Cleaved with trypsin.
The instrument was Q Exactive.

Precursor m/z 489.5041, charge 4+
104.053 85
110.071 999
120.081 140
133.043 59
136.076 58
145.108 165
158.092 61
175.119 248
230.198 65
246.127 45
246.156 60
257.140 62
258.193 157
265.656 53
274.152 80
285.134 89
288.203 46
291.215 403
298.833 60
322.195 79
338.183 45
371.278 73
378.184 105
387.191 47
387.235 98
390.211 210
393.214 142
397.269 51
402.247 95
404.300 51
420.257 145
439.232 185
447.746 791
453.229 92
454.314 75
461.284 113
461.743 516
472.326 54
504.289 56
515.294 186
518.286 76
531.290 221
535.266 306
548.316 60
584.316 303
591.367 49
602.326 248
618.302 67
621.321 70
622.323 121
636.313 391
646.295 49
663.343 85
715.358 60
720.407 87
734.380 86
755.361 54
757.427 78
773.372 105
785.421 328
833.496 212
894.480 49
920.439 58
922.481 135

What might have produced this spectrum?
#1 (+144.10)-RLPC(+57.02)NHIFHTSC(+57.02)LR - high, 98%

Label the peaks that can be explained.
{"110.071": "Imm-H", "120.081": "Imm-F", "133.043": "Imm-C(cam)", "145.108": "cleaved tag", "158.092": "y1-NH3+", "175.119": "y1+", "257.140": "int FH-CO", "285.134": "int FH", "288.203": "y2+", "378.184": "y6-H2O++", "387.191": "y6++", "393.214": "b5++", "397.269": "b2-NH3+", "453.229": "b6-NH3++", "461.743": "b6++", "518.286": "b7++", "535.266": "y4+", "618.302": "y5-H2O+", "636.313": "y5+", "755.361": "y6-H2O+", "757.427": "a5+", "773.372": "y6+", "785.421": "b5+", "894.480": "a6+", "920.439": "y7+", "922.481": "b6+"}